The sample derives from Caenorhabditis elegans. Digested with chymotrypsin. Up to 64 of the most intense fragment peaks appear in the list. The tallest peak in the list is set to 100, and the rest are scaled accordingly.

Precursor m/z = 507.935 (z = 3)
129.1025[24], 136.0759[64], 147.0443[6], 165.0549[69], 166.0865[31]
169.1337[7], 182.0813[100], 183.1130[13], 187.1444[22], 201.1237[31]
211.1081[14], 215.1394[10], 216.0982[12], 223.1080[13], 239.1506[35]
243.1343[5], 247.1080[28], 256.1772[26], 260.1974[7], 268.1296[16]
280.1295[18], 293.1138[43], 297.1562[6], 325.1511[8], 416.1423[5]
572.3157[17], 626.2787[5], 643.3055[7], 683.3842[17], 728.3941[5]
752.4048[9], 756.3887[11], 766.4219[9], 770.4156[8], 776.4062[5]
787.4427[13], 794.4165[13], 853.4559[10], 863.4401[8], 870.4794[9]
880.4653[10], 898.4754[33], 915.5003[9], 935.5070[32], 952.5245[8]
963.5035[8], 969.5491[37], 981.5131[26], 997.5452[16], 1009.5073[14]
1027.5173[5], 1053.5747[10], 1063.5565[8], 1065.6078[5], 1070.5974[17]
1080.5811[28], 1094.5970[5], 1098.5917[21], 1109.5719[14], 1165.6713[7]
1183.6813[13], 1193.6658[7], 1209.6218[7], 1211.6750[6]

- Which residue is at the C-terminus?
  Tyrosine, written Y.

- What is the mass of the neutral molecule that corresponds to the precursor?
  A neutral mass of 1520.783 Da follows from (m/z − 1.00728) × 3.

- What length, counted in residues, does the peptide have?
  A total of 13 residues.

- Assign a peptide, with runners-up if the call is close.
  VRPDSKSQVTIEY
Probability: 99%

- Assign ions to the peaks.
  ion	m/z
imm(Y)	136.0759
y1	182.0813
b2-NH3	239.1506
b2	256.1772
y2-H2O	293.1138
int(PDSKSQ)	643.3055
b6	683.3842
b7-H2O	752.4048
b7	770.4156
a8	870.4794
b8-H2O	880.4653
b8	898.4754
a9	969.5491
b9	997.5452
a10	1070.5974
b10-H2O	1080.5811
b10	1098.5917
a11	1183.6813
b11-H2O	1193.6658
b11	1211.6750